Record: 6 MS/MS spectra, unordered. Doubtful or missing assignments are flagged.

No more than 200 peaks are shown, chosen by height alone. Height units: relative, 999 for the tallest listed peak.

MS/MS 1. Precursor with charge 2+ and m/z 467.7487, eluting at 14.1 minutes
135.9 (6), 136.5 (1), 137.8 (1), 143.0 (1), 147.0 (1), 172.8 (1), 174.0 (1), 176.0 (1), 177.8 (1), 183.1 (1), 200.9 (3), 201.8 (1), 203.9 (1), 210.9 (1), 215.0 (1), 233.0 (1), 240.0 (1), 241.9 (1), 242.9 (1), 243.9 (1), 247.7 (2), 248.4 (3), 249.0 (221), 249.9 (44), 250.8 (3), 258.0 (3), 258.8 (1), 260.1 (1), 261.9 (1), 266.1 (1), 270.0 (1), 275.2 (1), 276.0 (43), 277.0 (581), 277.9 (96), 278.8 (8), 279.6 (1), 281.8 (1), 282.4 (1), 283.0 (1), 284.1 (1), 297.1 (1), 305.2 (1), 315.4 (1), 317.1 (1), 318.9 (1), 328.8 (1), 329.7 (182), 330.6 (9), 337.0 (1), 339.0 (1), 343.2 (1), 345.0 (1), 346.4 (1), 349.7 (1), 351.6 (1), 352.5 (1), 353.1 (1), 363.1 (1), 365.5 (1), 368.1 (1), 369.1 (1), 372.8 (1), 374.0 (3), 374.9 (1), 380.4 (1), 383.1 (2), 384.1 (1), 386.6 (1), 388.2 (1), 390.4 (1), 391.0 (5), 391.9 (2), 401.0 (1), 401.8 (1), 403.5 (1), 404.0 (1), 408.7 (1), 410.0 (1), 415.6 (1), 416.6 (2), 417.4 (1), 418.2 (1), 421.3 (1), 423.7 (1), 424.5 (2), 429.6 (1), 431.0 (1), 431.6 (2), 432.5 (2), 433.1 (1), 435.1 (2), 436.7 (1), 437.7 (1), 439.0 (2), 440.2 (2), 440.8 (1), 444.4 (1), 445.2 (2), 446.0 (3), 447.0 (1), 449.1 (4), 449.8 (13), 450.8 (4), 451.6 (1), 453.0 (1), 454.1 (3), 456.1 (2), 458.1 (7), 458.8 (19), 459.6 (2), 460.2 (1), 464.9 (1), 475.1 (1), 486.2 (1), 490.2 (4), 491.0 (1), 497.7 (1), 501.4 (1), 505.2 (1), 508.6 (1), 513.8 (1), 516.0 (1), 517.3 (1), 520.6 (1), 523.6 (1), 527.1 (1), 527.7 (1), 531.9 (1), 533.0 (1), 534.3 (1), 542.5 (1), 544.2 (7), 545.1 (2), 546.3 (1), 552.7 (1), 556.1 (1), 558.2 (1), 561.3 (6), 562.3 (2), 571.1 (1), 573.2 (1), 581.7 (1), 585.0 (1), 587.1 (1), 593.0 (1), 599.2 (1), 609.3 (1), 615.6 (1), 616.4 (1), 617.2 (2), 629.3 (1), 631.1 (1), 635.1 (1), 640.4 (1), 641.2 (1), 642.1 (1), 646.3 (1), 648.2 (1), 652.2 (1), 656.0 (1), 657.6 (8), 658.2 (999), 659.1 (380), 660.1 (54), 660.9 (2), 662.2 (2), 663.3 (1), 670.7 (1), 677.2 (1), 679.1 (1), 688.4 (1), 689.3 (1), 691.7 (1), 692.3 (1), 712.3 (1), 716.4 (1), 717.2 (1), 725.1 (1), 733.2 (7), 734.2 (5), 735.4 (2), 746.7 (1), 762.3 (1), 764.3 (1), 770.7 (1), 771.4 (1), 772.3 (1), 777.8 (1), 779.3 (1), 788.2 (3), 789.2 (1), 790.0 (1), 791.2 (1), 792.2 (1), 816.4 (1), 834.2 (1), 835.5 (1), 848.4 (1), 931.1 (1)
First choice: YLPAVDEK - leaning, 65%; something unlisted - doubtful, 35%
Explained peaks:
  276.0 y2 +EK
  658.2 y6
  329.7 y6^2
  277.0 b2 +YL
  249.0 a2

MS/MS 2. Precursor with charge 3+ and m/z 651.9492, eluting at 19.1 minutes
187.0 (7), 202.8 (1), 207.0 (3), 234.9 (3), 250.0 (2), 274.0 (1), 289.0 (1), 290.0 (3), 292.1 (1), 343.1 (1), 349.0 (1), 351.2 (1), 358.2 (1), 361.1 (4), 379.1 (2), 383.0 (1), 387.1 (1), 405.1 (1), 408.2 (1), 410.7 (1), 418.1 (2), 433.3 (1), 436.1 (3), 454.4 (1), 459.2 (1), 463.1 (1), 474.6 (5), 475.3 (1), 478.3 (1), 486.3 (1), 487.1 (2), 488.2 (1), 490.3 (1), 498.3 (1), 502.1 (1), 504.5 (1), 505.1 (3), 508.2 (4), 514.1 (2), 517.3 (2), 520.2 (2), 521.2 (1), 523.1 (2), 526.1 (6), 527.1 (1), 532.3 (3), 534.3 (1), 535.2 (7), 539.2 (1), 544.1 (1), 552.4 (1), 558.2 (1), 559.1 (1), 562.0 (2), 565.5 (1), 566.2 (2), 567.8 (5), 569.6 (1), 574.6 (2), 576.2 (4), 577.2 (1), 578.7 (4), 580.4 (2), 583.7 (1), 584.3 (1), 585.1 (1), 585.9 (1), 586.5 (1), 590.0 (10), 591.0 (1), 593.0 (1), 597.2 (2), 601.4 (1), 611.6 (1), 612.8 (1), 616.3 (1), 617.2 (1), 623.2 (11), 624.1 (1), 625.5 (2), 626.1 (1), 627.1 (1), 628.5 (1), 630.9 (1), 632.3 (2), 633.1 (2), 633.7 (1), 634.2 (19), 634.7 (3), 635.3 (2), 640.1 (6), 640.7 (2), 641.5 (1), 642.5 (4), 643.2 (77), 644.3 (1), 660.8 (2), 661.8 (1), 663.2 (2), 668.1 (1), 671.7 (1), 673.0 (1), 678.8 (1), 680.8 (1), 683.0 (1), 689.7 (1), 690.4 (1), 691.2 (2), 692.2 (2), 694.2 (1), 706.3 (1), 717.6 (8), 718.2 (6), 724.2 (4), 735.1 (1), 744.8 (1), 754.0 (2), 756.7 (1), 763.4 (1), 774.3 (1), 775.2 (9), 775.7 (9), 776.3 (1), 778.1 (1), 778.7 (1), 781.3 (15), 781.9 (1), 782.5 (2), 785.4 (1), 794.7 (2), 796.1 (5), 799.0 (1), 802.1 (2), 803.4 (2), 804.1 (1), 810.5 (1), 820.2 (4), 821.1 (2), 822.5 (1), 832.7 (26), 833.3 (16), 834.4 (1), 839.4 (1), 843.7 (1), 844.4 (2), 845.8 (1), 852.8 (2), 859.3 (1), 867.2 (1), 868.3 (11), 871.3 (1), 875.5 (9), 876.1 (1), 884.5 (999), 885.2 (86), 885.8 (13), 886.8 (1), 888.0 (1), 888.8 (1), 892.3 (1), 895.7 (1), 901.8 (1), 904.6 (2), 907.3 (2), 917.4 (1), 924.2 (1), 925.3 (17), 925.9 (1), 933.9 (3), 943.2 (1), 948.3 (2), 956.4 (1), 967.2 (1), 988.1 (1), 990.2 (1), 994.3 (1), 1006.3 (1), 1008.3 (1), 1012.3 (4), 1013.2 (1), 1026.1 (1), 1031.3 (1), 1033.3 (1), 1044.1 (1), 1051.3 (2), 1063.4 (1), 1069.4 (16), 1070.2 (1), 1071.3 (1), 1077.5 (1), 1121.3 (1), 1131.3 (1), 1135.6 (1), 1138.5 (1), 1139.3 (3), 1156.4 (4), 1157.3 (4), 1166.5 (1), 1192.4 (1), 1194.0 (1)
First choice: SVCDDNWGEKEDQVVCK - tentative, 60%; something unlisted - tentative, 40%
Explained peaks:
  832.7 y14^2
  884.5 y15^2 +C

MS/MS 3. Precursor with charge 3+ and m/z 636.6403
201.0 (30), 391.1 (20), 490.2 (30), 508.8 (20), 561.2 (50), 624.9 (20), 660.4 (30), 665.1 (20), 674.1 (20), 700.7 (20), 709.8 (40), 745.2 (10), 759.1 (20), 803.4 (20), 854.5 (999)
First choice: TVCDDGWDIKDVAVLCR - confident, 99%
Species: Homo sapiens
Explained peaks:
  391.1 y3 +LCR
  490.2 y4 +V
  561.2 y5 +A
  660.4 y6 +V
  508.8 y9^2 +IKD
  803.4 y14^2
  854.5 y15^2 +C
  201.0 b2 +TV
  624.9 b11^2
  674.1 b12^2 +V
  709.8 b13^2 +A
  665.1 b12-18^2
  700.7 b13-18^2

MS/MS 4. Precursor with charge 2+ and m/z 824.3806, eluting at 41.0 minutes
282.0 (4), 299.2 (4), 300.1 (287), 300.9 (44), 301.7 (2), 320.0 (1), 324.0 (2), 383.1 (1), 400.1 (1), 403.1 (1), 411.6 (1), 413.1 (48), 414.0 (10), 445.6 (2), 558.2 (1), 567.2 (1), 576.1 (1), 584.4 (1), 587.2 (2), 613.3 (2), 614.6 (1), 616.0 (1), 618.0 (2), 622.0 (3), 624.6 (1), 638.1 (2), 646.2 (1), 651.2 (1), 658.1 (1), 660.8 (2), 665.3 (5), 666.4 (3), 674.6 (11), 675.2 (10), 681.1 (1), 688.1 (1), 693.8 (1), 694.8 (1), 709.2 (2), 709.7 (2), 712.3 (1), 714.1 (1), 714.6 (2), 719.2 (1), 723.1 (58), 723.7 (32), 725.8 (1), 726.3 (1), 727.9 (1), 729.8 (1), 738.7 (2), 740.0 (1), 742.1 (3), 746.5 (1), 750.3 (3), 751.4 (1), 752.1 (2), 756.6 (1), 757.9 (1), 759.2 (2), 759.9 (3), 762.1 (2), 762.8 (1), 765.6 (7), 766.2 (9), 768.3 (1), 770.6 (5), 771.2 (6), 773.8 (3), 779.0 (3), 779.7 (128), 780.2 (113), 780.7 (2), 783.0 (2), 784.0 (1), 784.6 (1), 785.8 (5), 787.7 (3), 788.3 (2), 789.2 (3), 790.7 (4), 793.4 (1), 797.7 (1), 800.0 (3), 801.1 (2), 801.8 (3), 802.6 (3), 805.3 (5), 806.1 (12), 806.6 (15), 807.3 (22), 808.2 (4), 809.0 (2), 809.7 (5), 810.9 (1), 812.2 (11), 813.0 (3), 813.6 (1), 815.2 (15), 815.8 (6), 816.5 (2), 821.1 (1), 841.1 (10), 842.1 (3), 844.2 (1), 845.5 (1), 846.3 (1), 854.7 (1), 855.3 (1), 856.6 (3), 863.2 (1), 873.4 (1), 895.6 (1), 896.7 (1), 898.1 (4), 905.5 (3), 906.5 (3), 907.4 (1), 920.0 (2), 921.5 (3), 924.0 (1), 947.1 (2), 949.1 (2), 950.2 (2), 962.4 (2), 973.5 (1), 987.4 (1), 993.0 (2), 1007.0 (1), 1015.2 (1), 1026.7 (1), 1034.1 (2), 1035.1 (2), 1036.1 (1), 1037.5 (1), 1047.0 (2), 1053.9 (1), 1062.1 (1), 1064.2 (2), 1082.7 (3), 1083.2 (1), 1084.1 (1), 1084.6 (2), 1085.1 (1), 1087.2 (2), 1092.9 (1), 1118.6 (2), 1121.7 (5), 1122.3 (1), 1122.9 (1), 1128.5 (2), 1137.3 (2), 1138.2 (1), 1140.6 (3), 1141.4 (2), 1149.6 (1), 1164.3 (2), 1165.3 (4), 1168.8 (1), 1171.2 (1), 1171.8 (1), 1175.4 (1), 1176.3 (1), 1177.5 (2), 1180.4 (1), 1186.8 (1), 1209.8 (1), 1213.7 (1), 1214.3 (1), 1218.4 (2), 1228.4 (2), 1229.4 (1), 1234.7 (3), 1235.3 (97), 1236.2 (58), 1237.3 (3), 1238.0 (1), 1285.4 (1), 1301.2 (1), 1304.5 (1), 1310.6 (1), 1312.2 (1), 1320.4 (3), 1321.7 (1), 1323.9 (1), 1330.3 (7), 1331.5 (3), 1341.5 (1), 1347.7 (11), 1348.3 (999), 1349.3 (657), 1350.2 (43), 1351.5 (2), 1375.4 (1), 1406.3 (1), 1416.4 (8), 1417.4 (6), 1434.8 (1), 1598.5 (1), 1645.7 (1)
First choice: GDTFSCMVGHEALPLA - fairly confident, 90%
Species: Homo sapiens
Explained peaks:
  300.1 y3 +PLA
  413.1 y4 +L
  807.3 y8
  1235.3 b12
  1348.3 b13 +L
  723.1 b14^2 +P
  779.7 b15^2 +L
  414.0 y4 M+1
  808.2 y8 M+1
  1236.2 b12 M+1
  1349.3 b13 M+1

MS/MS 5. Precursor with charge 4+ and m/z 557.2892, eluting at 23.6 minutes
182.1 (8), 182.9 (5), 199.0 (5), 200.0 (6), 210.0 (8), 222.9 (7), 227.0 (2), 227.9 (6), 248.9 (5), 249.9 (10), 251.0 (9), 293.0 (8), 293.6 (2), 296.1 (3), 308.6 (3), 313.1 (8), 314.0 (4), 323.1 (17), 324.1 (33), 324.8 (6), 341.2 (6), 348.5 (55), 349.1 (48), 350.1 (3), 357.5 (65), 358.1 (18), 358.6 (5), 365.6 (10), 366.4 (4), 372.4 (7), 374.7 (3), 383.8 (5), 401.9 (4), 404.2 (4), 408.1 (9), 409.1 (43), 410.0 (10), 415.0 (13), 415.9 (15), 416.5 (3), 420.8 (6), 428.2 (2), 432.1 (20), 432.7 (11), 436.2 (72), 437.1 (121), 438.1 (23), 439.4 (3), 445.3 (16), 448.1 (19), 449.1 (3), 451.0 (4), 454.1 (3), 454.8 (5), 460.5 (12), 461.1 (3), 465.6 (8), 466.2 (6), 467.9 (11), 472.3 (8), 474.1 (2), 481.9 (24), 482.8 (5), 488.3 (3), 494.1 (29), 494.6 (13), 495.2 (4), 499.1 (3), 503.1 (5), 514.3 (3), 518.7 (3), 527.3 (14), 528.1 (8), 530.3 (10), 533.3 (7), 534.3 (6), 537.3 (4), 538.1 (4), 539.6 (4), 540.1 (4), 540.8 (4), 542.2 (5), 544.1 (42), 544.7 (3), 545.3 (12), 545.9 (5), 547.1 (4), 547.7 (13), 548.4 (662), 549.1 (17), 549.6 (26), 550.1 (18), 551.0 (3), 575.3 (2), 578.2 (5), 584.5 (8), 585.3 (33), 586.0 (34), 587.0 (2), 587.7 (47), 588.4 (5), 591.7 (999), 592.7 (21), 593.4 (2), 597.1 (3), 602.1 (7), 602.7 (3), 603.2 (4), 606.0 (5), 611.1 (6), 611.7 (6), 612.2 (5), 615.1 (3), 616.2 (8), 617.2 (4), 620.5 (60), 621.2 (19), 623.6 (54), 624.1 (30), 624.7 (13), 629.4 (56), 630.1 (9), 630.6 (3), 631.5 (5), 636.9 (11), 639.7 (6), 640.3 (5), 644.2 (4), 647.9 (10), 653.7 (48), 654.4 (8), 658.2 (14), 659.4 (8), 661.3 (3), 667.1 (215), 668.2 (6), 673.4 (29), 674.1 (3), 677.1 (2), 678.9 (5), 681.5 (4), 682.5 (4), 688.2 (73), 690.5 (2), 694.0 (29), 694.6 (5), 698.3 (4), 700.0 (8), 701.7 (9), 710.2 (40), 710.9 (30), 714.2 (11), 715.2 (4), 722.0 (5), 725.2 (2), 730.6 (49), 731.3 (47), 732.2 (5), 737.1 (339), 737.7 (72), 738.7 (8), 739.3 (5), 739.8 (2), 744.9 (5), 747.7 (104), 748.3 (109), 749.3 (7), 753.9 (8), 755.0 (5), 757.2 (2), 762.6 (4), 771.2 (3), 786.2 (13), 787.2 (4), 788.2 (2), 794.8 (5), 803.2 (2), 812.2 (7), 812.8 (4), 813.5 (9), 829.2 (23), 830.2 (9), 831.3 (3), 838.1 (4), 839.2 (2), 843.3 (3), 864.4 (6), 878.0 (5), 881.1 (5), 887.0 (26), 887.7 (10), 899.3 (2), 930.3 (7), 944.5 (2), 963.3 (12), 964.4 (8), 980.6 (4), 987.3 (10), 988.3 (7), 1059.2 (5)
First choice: QVLLPSKDVMQGTDEHVVCK - confident, 99%
Species: Homo sapiens
Explained peaks:
  349.1 y3 +VCK
  585.3 y5 +HV
  673.4 y12^2
  887.0 y16^2
  591.7 y16^3
  667.1 y18^3 +LL
  437.1 b4-17
  747.7 b14-18^2
  350.1 y3 M+1
  438.1 b4-17 M+1

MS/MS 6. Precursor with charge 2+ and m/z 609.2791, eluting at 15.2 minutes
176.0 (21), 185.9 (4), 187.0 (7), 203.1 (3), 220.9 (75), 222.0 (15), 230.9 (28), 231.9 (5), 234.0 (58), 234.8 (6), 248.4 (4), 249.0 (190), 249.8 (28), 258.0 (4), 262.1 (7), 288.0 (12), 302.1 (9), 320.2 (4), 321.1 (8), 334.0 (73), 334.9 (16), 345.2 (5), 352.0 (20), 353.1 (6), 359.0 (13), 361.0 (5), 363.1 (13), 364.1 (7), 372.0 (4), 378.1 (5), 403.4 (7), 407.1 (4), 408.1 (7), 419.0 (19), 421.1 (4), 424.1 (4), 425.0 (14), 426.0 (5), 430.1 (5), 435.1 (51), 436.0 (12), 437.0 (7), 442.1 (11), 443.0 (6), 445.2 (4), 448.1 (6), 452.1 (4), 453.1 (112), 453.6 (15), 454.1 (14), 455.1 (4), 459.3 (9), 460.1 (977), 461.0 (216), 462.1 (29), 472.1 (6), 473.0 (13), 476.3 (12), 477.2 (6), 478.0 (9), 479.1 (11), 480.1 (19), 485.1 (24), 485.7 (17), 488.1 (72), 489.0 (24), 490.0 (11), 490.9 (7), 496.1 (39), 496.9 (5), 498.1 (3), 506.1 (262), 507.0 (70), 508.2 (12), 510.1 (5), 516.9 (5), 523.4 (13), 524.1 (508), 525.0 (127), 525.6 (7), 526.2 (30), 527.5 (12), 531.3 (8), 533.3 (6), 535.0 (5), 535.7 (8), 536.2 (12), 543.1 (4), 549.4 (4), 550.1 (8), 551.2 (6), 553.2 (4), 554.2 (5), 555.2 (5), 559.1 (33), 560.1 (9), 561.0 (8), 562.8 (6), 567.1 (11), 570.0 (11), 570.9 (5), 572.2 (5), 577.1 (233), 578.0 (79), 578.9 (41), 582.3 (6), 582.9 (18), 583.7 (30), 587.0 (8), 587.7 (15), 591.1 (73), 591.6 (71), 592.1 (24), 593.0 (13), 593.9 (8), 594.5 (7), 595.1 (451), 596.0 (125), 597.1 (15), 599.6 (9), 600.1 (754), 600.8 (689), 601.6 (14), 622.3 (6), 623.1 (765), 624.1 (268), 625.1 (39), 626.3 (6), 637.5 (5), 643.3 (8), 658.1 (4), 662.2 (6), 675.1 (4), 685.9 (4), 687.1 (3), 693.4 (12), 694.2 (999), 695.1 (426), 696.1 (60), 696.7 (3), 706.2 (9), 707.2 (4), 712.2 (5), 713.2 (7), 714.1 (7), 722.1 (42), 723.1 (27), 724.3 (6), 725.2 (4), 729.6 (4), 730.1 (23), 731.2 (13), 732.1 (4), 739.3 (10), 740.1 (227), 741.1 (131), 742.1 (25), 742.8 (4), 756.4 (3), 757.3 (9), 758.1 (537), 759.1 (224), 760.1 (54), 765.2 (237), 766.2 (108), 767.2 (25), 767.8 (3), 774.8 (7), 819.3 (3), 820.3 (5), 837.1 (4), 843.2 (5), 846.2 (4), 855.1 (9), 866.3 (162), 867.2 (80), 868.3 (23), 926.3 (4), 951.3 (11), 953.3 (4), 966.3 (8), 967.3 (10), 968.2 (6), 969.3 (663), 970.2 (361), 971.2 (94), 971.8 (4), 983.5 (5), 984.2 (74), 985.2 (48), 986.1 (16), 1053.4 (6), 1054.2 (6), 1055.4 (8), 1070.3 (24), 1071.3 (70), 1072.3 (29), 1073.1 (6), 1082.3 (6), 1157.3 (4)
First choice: FTCTAAYPESK - confident, 99%
Species: Homo sapiens
Explained peaks:
  234.0 y2 +SK
  460.1 y4 +PE
  623.1 y5 +Y
  694.2 y6 +A
  765.2 y7 +A
  866.3 y8 +T
  969.3 y9 +C
  485.1 y9^2
  1070.3 y10 +T
  249.0 b2 +FT
  352.0 b3 +C
  453.1 b4 +T
  524.1 b5 +A
  595.1 b6 +A
  758.1 b7 +Y
  984.2 b9 +PE
  1071.3 b10 +S
  230.9 b2-18
  334.0 b3-18
  435.1 b4-18
  506.1 b5-18
  577.1 b6-18
  740.1 b7-18
  220.9 a2
  496.1 a5
  730.1 a7
  600.1 precursor-18^2
  353.1 b3 M+1
  436.0 b4-18 M+1
  461.0 y4 M+1
  507.0 b5-18 M+1
  525.0 b5 M+1
  578.0 b6-18 M+1
  596.0 b6 M+1
  624.1 y5 M+1
  695.1 y6 M+1
  741.1 b7-18 M+1
  759.1 b7 M+1
  766.2 y7 M+1
  867.2 y8 M+1
  970.2 y9 M+1
  985.2 b9 M+1
  1072.3 b10 M+1

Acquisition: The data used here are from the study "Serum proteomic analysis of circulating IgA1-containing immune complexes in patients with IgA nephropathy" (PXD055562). Biological source: Homo sapiens. The study asks which serum proteins travel with IgA1 in circulating immune complexes in IgA nephropathy. Serum IgA1 from patients and healthy controls was purified and separated by size exclusion chromatography into three molecular forms: immune complexes, polymeric IgA1 and monomeric IgA1. Each form was proteolytically digested and its proteome profiled by LC-MS. Digestion protease: trypsin. Measurements were performed with LTQ Orbitrap Velos as the instrument. Fragment m/z values are accurate only to about 0.5.